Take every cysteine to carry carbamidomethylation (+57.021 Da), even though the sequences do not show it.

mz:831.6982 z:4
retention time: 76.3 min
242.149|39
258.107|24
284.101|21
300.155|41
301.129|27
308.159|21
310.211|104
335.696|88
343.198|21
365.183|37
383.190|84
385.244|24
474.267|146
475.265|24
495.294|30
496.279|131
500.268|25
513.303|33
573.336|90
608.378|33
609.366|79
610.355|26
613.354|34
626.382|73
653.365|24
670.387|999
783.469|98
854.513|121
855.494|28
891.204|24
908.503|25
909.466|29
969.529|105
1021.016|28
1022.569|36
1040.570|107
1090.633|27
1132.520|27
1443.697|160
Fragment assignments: {"y4": 474.267, "y5": 573.336, "y6": 670.387, "y6(2+)": 335.696, "y7": 783.469, "y8": 854.513, "y9": 969.529, "y10": 1040.570, "b2": 242.149, "b3": 343.198, "b5": 513.303, "b6": 626.382, "y6-17": 653.365, "b4-17": 383.190, "b5-18": 495.294, "b5-17": 496.279, "b6-18": 608.378, "b6-17": 609.366, "b8-18": 908.503, "b9-17": 1022.569, "b18-17(2+)": 1021.016, "internal ADA": 258.107, "internal IAD": 300.155, "internal WN": 301.129, "internal LPV": 310.211, "internal LTGL": 385.244, "internal ELKE": 500.268}
Peptide: QLTGLLWNLSSTDELKEELIADALPVLADR [90%]
PTMs: none | Cleavages seen: 11 of 29 | Source protein: Plakophilin-1 (PKP1, Q13835) | Species: Homo sapiens | Order taken from the database: Q1-L2, G4-L5, W7-I20, L27-R30

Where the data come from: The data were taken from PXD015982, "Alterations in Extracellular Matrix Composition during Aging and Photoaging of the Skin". Biological source: Homo sapiens. Experimental condition: material: skin, hip. Digestion: trypsin. Data acquired on LTQ Orbitrap Velos.